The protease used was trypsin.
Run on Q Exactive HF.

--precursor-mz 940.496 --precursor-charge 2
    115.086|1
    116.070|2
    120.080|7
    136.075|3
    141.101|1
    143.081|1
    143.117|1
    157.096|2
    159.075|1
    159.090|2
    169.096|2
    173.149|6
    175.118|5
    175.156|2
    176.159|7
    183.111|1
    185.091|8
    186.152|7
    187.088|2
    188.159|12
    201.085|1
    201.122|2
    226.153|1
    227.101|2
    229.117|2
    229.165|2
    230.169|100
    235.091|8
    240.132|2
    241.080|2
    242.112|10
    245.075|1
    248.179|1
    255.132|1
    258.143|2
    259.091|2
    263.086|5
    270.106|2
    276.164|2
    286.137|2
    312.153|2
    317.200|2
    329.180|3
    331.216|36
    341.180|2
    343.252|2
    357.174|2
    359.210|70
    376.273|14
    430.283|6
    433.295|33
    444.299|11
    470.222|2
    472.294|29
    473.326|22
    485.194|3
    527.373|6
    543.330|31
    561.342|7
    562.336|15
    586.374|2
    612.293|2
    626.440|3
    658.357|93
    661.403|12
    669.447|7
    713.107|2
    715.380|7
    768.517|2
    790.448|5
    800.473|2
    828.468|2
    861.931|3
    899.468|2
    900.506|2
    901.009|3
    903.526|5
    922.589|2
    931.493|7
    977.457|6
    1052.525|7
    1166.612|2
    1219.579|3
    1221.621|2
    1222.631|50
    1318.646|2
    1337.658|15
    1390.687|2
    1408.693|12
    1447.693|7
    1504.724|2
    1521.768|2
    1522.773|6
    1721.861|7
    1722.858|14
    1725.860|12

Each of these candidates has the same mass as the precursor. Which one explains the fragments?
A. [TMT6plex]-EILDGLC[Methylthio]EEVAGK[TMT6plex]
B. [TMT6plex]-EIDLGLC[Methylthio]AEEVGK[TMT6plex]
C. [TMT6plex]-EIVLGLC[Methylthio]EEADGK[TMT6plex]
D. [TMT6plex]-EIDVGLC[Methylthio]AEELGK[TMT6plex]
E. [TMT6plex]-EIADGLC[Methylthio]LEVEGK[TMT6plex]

The answer is E, [TMT6plex]-EIADGLC[Methylthio]LEVEGK[TMT6plex].

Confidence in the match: 99%
Peak identities: 230.169 (whole tag); 658.357 (b_4); 359.210 (b_1); 1222.631 (y_9); 331.216 (a_1); 433.295 (y_2); 543.330 (b_3); 472.294 (b_2); 562.336 (y_3); 1337.658 (y_10); 376.273 (y_1); 1408.693 (y_11); 661.403 (y_4); 444.299 (a_2); 235.091 (int LC[Methylthio]-CO); 715.380 (b_5); 1052.525 (y_7); 1447.693 (b_11); 931.493 (prec-H2O²⁺); 977.457 (b_7); 263.086 (int LC[Methylthio]); 903.526 (y_6); 790.448 (y_5); 1219.579 (b_9); 1390.687 (y_11-H2O); 1521.768 (y_12); 828.468 (b_6); 201.122 (int EV-CO); 1504.724 (b_12); 1318.646 (b_10); 229.117 (int EV); 286.137 (int DGL); 357.174 (int IADG)